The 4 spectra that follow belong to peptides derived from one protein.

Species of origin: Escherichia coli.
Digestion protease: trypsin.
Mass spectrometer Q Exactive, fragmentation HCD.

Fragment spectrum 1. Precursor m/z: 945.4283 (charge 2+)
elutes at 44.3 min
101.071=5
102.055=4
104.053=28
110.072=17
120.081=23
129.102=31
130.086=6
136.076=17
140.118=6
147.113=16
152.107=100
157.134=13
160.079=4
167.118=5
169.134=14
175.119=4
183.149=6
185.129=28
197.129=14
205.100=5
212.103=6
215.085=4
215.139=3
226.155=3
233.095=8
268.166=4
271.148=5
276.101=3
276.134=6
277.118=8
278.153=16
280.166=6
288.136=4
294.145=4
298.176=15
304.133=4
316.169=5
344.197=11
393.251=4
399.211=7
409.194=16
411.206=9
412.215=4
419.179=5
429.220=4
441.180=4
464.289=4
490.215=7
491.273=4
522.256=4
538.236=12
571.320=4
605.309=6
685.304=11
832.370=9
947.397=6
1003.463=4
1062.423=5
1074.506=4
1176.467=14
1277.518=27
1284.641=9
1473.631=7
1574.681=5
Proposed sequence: LAMTK[Crotonyl]TNDDFFEMMK
How sure: confident, 99%
Not ruled out: nothing close
Ions assigned:
101.071=5 (unassigned)
102.055=4 (imm(E))
104.053=28 (imm(M))
110.072=17 (unassigned)
120.081=23 (imm(F))
129.102=31 (y1-H2O)
130.086=6 (y1-NH3)
136.076=17 (unassigned)
140.118=6 (unassigned)
147.113=16 (y1)
152.107=100 (unassigned)
157.134=13 (a2)
160.079=4 (unassigned)
167.118=5 (b2-H2O)
169.134=14 (unassigned)
175.119=4 (unassigned)
183.149=6 (unassigned)
185.129=28 (b2)
197.129=14 (unassigned)
205.100=5 (unassigned)
212.103=6 (unassigned)
215.085=4 (unassigned)
215.139=3 (unassigned)
226.155=3 (unassigned)
233.095=8 (unassigned)
268.166=4 (unassigned)
271.148=5 (unassigned)
276.101=3 (unassigned)
276.134=6 (unassigned)
277.118=8 (unassigned)
278.153=16 (y2)
280.166=6 (unassigned)
288.136=4 (unassigned)
294.145=4 (unassigned)
298.176=15 (unassigned)
304.133=4 (internal-AMT)
316.169=5 (b3)
344.197=11 (unassigned)
393.251=4 (unassigned)
399.211=7 (b4-H2O)
409.194=16 (y3)
411.206=9 (internal-MTK[Crotonyl]-H2O)
412.215=4 (unassigned)
419.179=5 (unassigned)
429.220=4 (internal-MTK[Crotonyl])
441.180=4 (unassigned)
464.289=4 (unassigned)
490.215=7 (unassigned)
491.273=4 (unassigned)
522.256=4 (unassigned)
538.236=12 (y4)
571.320=4 (unassigned)
605.309=6 (unassigned)
685.304=11 (y5)
832.370=9 (y6)
947.397=6 (y7)
1003.463=4 (unassigned)
1062.423=5 (y8)
1074.506=4 (unassigned)
1176.467=14 (y9)
1277.518=27 (y10)
1284.641=9 (unassigned)
1473.631=7 (y11)
1574.681=5 (y12)

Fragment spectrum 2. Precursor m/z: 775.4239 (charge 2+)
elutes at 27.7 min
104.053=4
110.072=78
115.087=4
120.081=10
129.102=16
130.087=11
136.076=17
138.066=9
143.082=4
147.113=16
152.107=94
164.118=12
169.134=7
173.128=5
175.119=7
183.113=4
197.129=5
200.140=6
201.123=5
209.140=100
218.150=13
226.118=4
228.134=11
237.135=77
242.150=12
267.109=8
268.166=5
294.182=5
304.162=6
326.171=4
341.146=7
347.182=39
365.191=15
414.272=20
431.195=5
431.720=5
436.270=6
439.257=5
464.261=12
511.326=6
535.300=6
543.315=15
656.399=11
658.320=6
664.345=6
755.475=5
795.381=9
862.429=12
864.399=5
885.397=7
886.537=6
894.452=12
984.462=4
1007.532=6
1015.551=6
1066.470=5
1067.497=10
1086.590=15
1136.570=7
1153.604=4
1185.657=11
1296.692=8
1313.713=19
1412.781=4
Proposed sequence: HVQVAEMVIEK[Crotonyl]AK
How sure: confident, 99%
Not ruled out: nothing close
Ions assigned:
104.053=4 (imm(M))
110.072=78 (imm(H))
115.087=4 (unassigned)
120.081=10 (unassigned)
129.102=16 (y1-H2O)
130.087=11 (y1-NH3)
136.076=17 (unassigned)
138.066=9 (unassigned)
143.082=4 (unassigned)
147.113=16 (y1)
152.107=94 (unassigned)
164.118=12 (unassigned)
169.134=7 (unassigned)
173.128=5 (unassigned)
175.119=7 (unassigned)
183.113=4 (unassigned)
197.129=5 (unassigned)
200.140=6 (y2-H2O)
201.123=5 (y2-NH3)
209.140=100 (a2)
218.150=13 (y2)
226.118=4 (unassigned)
228.134=11 (internal-VQ)
237.135=77 (b2)
242.150=12 (unassigned)
267.109=8 (unassigned)
268.166=5 (internal-K[Crotonyl]A)
294.182=5 (unassigned)
304.162=6 (unassigned)
326.171=4 (internal-EK[Crotonyl])
341.146=7 (unassigned)
347.182=39 (b3-H2O)
365.191=15 (b3)
414.272=20 (y3)
431.195=5 (internal-VAEM)
431.720=5 (unassigned)
436.270=6 (a4)
439.257=5 (internal-IEK[Crotonyl])
464.261=12 (b4)
511.326=6 (unassigned)
535.300=6 (b5)
543.315=15 (y4)
656.399=11 (y5)
658.320=6 (unassigned)
664.345=6 (b6)
755.475=5 (y6)
795.381=9 (b7)
862.429=12 (unassigned)
864.399=5 (unassigned)
885.397=7 (unassigned)
886.537=6 (unassigned)
894.452=12 (b8)
984.462=4 (unassigned)
1007.532=6 (b9)
1015.551=6 (y8)
1066.470=5 (unassigned)
1067.497=10 (unassigned)
1086.590=15 (y9)
1136.570=7 (b10)
1153.604=4 (unassigned)
1185.657=11 (y10)
1296.692=8 (y11-NH3)
1313.713=19 (y11)
1412.781=4 (y12)

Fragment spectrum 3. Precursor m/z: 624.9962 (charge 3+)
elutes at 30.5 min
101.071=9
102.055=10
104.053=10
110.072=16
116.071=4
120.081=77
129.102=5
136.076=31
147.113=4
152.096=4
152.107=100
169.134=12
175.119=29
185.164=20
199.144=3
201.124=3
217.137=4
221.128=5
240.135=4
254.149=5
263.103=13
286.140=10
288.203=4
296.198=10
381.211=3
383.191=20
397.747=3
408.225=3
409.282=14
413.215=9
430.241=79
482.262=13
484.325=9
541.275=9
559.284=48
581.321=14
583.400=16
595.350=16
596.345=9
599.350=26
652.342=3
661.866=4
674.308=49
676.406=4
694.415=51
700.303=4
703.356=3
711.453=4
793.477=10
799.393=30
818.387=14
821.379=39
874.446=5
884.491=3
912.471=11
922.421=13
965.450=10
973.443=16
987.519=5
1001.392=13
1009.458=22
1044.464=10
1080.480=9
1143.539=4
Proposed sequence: LVK[Crotonyl]GEVVASTFDEPASR
How sure: confident, 99%
Not ruled out: nothing close
Ions assigned:
101.071=9 (unassigned)
102.055=10 (imm(E))
104.053=10 (unassigned)
110.072=16 (unassigned)
116.071=4 (unassigned)
120.081=77 (imm(F))
129.102=5 (unassigned)
136.076=31 (unassigned)
147.113=4 (unassigned)
152.096=4 (unassigned)
152.107=100 (unassigned)
169.134=12 (unassigned)
175.119=29 (y1)
185.164=20 (a2)
199.144=3 (internal-VV)
201.124=3 (unassigned)
217.137=4 (unassigned)
221.128=5 (unassigned)
240.135=4 (unassigned)
254.149=5 (internal-K[Crotonyl]G)
263.103=13 (internal-FD)
286.140=10 (internal-GEV)
288.203=4 (unassigned)
296.198=10 (internal-VK[Crotonyl])
381.211=3 (unassigned)
383.191=20 (internal-K[Crotonyl]GE)
397.747=3 (unassigned)
408.225=3 (unassigned)
409.282=14 (b3)
413.215=9 (y4-NH3)
430.241=79 (y4)
482.262=13 (internal-VK[Crotonyl]GE)
484.325=9 (unassigned)
541.275=9 (y5-H2O)
559.284=48 (y5)
581.321=14 (unassigned)
583.400=16 (unassigned)
595.350=16 (b5)
596.345=9 (unassigned)
599.350=26 (unassigned)
652.342=3 (unassigned)
661.866=4 (unassigned)
674.308=49 (y6)
676.406=4 (b6-H2O)
694.415=51 (b6)
700.303=4 (unassigned)
703.356=3 (unassigned)
711.453=4 (unassigned)
793.477=10 (b7)
799.393=30 (unassigned)
818.387=14 (unassigned)
821.379=39 (y7)
874.446=5 (unassigned)
884.491=3 (unassigned)
912.471=11 (unassigned)
922.421=13 (y8)
965.450=10 (unassigned)
973.443=16 (unassigned)
987.519=5 (unassigned)
1001.392=13 (unassigned)
1009.458=22 (y9)
1044.464=10 (unassigned)
1080.480=9 (unassigned)
1143.539=4 (unassigned)

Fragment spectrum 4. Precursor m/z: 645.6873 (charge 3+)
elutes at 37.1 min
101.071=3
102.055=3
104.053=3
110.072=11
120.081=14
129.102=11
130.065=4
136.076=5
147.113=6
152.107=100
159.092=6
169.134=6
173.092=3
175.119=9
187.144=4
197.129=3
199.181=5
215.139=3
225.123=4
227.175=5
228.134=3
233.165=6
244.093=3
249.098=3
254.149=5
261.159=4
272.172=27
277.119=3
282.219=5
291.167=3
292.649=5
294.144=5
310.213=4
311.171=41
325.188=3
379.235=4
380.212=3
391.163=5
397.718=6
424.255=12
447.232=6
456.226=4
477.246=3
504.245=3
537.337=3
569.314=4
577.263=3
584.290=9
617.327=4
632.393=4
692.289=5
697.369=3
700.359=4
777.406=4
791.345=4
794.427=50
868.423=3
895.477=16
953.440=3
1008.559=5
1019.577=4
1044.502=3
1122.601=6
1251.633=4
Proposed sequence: NK[Crotonyl]ILFENLTPLHANSR
How sure: confident, 99%
Not ruled out: nothing close
Ions assigned:
101.071=3 (unassigned)
102.055=3 (imm(E))
104.053=3 (unassigned)
110.072=11 (imm(H))
120.081=14 (imm(F))
129.102=11 (unassigned)
130.065=4 (unassigned)
136.076=5 (unassigned)
147.113=6 (unassigned)
152.107=100 (unassigned)
159.092=6 (unassigned)
169.134=6 (unassigned)
173.092=3 (unassigned)
175.119=9 (y1)
187.144=4 (internal-LT-CO)
197.129=3 (internal-LT-H2O)
199.181=5 (internal-IL-CO)
215.139=3 (internal-LT)
225.123=4 (unassigned)
227.175=5 (internal-IL)
228.134=3 (internal-NL)
233.165=6 (internal-LF-CO)
244.093=3 (internal-EN)
249.098=3 (unassigned)
254.149=5 (unassigned)
261.159=4 (internal-LF)
272.172=27 (unassigned)
277.119=3 (internal-FE)
282.219=5 (internal-K[Crotonyl]I-CO)
291.167=3 (unassigned)
292.649=5 (y5^2+)
294.144=5 (b2-NH3)
310.213=4 (internal-K[Crotonyl]I)
311.171=41 (b2)
325.188=3 (unassigned)
379.235=4 (unassigned)
380.212=3 (unassigned)
391.163=5 (internal-FEN)
397.718=6 (y7^2+)
424.255=12 (b3)
447.232=6 (y4)
456.226=4 (unassigned)
477.246=3 (unassigned)
504.245=3 (internal-LFEN)
537.337=3 (b4)
569.314=4 (unassigned)
577.263=3 (unassigned)
584.290=9 (y5)
617.327=4 (y11-H2O^2+)
632.393=4 (unassigned)
692.289=5 (unassigned)
697.369=3 (y6)
700.359=4 (unassigned)
777.406=4 (y7-NH3)
791.345=4 (unassigned)
794.427=50 (y7)
868.423=3 (unassigned)
895.477=16 (y8)
953.440=3 (unassigned)
1008.559=5 (y9)
1019.577=4 (unassigned)
1044.502=3 (unassigned)
1122.601=6 (y10)
1251.633=4 (unassigned)

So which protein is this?
Transcription termination factor Rho (rho, P0AG32).

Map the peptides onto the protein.
NKILFENLTPLHANSR (129-144), LVKGEVVASTFDEPASR (222-238), HVQVAEMVIEKAK (239-251), LAMTKTNDDFFEMMK (403-417).

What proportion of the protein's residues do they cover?
Sequence coverage is 15% (61 of 419 residues).